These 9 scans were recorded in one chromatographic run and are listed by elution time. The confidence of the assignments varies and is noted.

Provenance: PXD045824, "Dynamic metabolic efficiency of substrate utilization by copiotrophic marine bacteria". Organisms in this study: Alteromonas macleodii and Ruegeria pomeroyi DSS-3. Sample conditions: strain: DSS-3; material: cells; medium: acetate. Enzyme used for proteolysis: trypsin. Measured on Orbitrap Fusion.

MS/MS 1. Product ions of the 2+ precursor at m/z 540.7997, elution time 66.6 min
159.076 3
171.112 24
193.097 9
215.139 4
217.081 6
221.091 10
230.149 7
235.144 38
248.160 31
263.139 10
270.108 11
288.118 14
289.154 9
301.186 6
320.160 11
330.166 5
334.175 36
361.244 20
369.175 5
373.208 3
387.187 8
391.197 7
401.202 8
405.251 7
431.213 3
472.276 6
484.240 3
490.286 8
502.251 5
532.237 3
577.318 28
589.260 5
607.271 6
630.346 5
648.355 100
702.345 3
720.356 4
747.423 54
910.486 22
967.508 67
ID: IGYVASEITK
Assignment confidence: confident, 99%
Formula: C49H81N11O16 | Backbone bonds with an ion: 8 of 9 | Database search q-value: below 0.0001 | Organism: Ruegeria pomeroyi | Observed mass: 1079.585 Da
Fragment ions: 248.160 = y2 | 361.244 = y3 | 490.286 = y4 | 577.318 = y5 | 648.355 = y6 | 747.423 = y7 | 910.486 = y8 | 967.508 = y9 | 171.112 = b2 | 334.175 = b3 | 720.356 = b7 | 230.149 = y2-18 | 472.276 = y4-18 | 630.346 = y6-18 | 702.345 = b7-18 | 159.076 = int AS | 193.097 = int GY-28 | 215.139 = int IT | 217.081 = int SE | 221.091 = int GY | 235.144 = int YV-28 | 263.139 = int YV | 270.108 = int ASE-18 | 288.118 = int ASE | 320.160 = int GYV | 330.166 = int SEI | 387.187 = int VASE | 391.197 = int GYVA | 401.202 = int ASEI | 431.213 = int SEIT

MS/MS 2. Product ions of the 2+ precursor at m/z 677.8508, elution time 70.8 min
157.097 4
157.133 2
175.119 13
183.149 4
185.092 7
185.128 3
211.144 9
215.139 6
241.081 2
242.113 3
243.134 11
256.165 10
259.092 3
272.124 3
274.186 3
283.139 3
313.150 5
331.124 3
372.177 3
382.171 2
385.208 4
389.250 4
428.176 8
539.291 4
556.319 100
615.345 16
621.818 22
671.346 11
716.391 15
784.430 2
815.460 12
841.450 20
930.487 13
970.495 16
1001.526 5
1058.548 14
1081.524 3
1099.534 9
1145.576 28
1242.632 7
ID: AALEEGLDPGQVR
Assignment confidence: confident, 99%
Formula: C57H95N17O21 | Backbone bonds with an ion: 8 of 12 | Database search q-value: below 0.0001 | Observed mass: 1353.687 Da
Fragment ions: 175.119 = y1 | 274.186 = y2 | 556.319 = y5 | 671.346 = y6 | 784.430 = y7 | 841.450 = y8 | 970.495 = y9 | 1099.534 = y10 | 256.165 = b3 | 385.208 = b4 | 1081.524 = b11 | 539.291 = y5-17 | 157.133 = int AL-28 | 185.128 = int AL | 215.139 = int LE-28 | 241.081 = int EE-18 | 243.134 = int LE | 259.092 = int EE | 283.139 = int PGQ | 372.177 = int LEE
Another precursor seems to contribute: IPSGADVTPETLR (2+), giving 211.144 = b2 | 389.250 = y3 | 615.345 = y5 | 716.391 = y6 | 815.460 = y7 | 930.487 = y8 | 1001.526 = y9 | 1058.548 = y10 | 1145.576 = y11 | 1242.632 = y12

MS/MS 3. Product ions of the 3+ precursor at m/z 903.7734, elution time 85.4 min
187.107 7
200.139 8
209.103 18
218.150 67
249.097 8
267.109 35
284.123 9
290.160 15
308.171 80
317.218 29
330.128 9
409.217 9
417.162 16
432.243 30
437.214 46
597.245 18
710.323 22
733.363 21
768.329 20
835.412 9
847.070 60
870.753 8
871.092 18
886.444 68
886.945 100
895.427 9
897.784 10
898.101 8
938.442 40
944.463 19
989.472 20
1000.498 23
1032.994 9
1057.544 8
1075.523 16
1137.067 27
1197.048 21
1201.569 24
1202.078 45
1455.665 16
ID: VAHEC(cam)ILDTRPLNDEGGVSVDDVAK
Assignment confidence: probable, 90%
Formula: C113H185N33O42S | Backbone bonds with an ion: 12 of 24 | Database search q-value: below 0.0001 | Organism: Ruegeria pomeroyi | Observed mass: 2708.298 Da
Fragment ions: 218.150 = y2 | 317.218 = y3 | 432.243 = y4 | 733.363 = y7 | 1075.523 = y11 | 886.444 = y17(2+) | 1000.498 = y19(2+) | 1137.067 = y21(2+) | 1201.569 = y22(2+) | 847.070 = y23(3+) | 870.753 = y24(3+) | 308.171 = b3 | 437.214 = b4 | 597.245 = b5 | 710.323 = b6 | 938.442 = b8 | 1197.048 = b22(2+) | 200.139 = y2-18 | 290.160 = b3-18 | 409.217 = a4 | 897.784 = precursor-18(3+) | 898.101 = precursor-17(3+) | 187.107 = int VS | 209.103 = int AH | 249.097 = int HE-18 | 267.109 = int HE | 330.128 = int VDD | 417.162 = int SVDD | 871.092 = y24(3+)+i | 886.945 = y17(2+)+i | 1202.078 = y22(2+)+i

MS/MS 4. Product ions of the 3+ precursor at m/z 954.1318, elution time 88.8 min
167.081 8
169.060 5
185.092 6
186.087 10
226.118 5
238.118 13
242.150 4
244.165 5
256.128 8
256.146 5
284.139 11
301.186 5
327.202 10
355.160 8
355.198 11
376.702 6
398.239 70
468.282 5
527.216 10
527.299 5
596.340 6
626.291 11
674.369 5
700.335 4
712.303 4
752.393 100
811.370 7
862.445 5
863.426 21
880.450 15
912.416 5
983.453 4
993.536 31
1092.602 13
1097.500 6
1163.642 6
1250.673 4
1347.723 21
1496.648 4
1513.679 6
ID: GQPWGGEVGSAAANSGSPSAVLQPQEPGPK
Assignment confidence: probable, 90%
Formula: C123H190N36O43 | Backbone bonds with an ion: 14 of 29 | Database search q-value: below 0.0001 | Organism: Ruegeria pomeroyi | Observed mass: 2859.374 Da
Fragment ions: 244.165 = y2 | 301.186 = y3 | 398.239 = y4 | 752.393 = y7 | 376.702 = y7(2+) | 880.450 = y8 | 993.536 = y9 | 1092.602 = y10 | 1163.642 = y11 | 1250.673 = y12 | 1347.723 = y13 | 674.369 = y13(2+) | 186.087 = b2 | 712.303 = b7 | 811.370 = b8 | 1097.500 = b12 | 862.445 = y8-18 | 863.426 = y8-17 | 169.060 = b2-17 | 1496.648 = b17-17 | 167.081 = int SP-18 | 185.092 = int SP | 226.118 = int QP | 238.118 = int PSA-18 | 242.150 = int LQ | 256.128 = int PSA | 256.146 = int PW-28 | 284.139 = int PW | 355.160 = int PQE | 355.198 = int PSAV | 468.282 = int PSAVL | 596.340 = int PSAVLQ | 626.291 = int PWGGEV

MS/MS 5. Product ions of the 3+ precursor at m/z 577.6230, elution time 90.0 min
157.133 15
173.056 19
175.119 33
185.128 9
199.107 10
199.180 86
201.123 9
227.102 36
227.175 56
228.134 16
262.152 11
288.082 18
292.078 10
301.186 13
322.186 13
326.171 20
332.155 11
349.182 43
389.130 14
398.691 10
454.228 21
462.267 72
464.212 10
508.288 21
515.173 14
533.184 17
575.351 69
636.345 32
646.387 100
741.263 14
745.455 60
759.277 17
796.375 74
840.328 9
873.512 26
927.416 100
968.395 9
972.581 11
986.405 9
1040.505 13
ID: DGDTGSPEVQVAILSSR
Assignment confidence: confident, 99%
Formula: C71H119N21O29 | Backbone bonds with an ion: 13 of 16 | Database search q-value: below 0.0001 | Organism: Ruegeria pomeroyi | Observed mass: 1729.847 Da
Fragment ions: 175.119 = y1 | 262.152 = y2 | 349.182 = y3 | 462.267 = y4 | 575.351 = y5 | 646.387 = y6 | 745.455 = y7 | 873.512 = y8 | 972.581 = y9 | 173.056 = b2 | 288.082 = b3 | 389.130 = b4 | 533.184 = b6 | 759.277 = b8 | 986.405 = b10 | 332.155 = y3-17 | 515.173 = b6-18 | 741.263 = b8-18 | 840.328 = b9-18 | 968.395 = b10-18 | 157.133 = int AI-28 | 185.128 = int AI | 199.107 = int PE-28 | 199.180 = int IL-28 | 201.123 = int LS | 227.102 = int PE | 227.175 = int IL | 228.134 = int VQ | 326.171 = int PEV | 454.228 = int PEVQ

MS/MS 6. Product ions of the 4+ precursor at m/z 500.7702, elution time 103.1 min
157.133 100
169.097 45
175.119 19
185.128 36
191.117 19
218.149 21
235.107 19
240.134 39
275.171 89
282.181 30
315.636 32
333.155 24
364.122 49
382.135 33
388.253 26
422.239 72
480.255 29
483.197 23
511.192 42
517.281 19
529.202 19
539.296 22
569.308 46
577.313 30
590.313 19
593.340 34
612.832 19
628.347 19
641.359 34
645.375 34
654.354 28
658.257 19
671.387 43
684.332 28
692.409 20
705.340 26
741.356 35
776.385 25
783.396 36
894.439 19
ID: KALFANMAGSLIEHEQIK
Assignment confidence: probable, 90%
Formula: C89H146N24O26S | Backbone bonds with an ion: 6 of 17 | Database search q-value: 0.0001 | Organism: Ruegeria pomeroyi | Observed mass: 1999.052 Da
Fragment ions: 388.253 = y3 | 654.354 = y5 | 783.396 = y6 | 577.313 = y10(2+) | 612.832 = y11(2+) | 645.375 = b6 | 628.347 = b6-17

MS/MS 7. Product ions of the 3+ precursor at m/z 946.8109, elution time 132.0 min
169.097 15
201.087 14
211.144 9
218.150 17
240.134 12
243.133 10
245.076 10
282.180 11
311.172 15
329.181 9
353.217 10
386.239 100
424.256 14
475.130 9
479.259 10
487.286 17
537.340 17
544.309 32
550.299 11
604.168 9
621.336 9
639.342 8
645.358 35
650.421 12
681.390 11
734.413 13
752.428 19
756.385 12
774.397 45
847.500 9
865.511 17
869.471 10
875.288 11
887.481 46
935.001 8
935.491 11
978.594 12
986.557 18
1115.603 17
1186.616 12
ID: LSQPLAAALIEDDDEAAEVLETGTPAAK
Assignment confidence: confident, 99%
Formula: C122H200N30O47 | Backbone bonds with an ion: 15 of 27 | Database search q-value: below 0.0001 | Organism: Ruegeria pomeroyi | Observed mass: 2837.411 Da
Fragment ions: 218.150 = y2 | 386.239 = y4 | 487.286 = y5 | 544.309 = y6 | 645.358 = y7 | 774.397 = y8 | 887.481 = y9 | 986.557 = y10 | 1115.603 = y11 | 1186.616 = y12 | 329.181 = b3 | 681.390 = b7 | 752.428 = b8 | 865.511 = b9 | 978.594 = b10 | 756.385 = y8-18 | 869.471 = y9-18 | 311.172 = b3-18 | 734.413 = b8-18 | 847.500 = b9-18 | 169.097 = int PA | 201.087 = int EA | 211.144 = int PL | 240.134 = int PAA | 243.133 = int IE | 245.076 = int ED | 282.180 = int PLA | 353.217 = int PLAA | 424.256 = int PLAAA | 475.130 = int EDDD | 537.340 = int PLAAAL

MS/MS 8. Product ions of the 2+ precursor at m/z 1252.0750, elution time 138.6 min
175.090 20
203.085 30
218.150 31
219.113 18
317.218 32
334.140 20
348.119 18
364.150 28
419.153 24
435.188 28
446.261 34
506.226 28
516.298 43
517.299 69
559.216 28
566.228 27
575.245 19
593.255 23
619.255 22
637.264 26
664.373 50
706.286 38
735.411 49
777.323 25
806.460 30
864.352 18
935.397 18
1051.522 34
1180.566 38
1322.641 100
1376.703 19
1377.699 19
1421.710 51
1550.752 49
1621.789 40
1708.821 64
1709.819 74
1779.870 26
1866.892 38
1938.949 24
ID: AMTDFASASAEVAAENMAAFAEVAK
Assignment confidence: confident, 99%
Formula: C107H167N27O38S2 | Backbone bonds with an ion: 17 of 24 | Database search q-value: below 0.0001 | Organism: Ruegeria pomeroyi | Observed mass: 2502.135 Da
Fragment ions: 218.150 = y2 | 317.218 = y3 | 446.261 = y4 | 517.299 = y5 | 664.373 = y6 | 735.411 = y7 | 1051.522 = y10 | 1180.566 = y11 | 1322.641 = y13 | 1421.710 = y14 | 1550.752 = y15 | 1621.789 = y16 | 1708.821 = y17 | 1779.870 = y18 | 1866.892 = y19 | 203.085 = b2 | 566.228 = b5 | 637.264 = b6 | 619.255 = b6-18 | 706.286 = b7-18 | 777.323 = b8-18 | 864.352 = b9-18 | 935.397 = b10-18 | 175.090 = a2 | 219.113 = int FA | 334.140 = int DFA | 364.150 = int TDF | 435.188 = int TDFA | 1709.819 = y17+i

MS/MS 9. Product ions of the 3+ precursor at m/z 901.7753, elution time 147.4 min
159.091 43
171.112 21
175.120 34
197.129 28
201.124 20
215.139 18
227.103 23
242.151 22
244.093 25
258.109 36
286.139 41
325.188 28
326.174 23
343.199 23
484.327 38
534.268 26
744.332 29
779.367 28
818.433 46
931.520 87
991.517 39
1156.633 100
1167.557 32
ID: AADLVDDAADREMNWVISVIENTR
Assignment confidence: possible, 60%
Observed mass: 2702.304 Da
Fragment ions: 175.120 = y1 | 818.433 = y7 | 931.520 = y8 | 258.109 = b3 | 744.332 = b14(2+) | 159.091 = W immonium